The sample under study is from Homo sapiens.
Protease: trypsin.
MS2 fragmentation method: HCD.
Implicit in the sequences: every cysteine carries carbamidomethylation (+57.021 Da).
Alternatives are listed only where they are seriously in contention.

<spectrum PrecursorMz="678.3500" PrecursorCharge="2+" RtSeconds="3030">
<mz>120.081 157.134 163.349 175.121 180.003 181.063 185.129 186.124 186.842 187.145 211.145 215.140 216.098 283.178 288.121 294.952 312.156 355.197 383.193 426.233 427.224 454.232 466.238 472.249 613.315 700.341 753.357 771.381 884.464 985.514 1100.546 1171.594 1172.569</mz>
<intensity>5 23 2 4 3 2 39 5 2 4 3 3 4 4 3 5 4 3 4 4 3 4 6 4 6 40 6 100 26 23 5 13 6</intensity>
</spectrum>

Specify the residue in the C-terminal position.
Arginine, R.

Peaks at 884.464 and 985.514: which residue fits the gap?
It works out to 101.050, which fits threonine (T) (residue mass 101.048).

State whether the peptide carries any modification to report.
Yes: deamidation on N4.

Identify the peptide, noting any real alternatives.
LAAN(deam)TIASFSGFR [strong]

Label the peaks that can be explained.
120.081: imm. F, 157.134: a2, 175.121: y1, 185.129: b2, 187.145: internal TI-CO, 215.140: internal TI, 288.121: internal AN(deam)T, 454.232: b5-H2O, 466.238: y4, 472.249: b5, 613.315: y5, 700.341: y6, 753.357: y7-H2O, 771.381: y7, 884.464: y8, 985.514: y9, 1100.546: y10, 1171.594: y11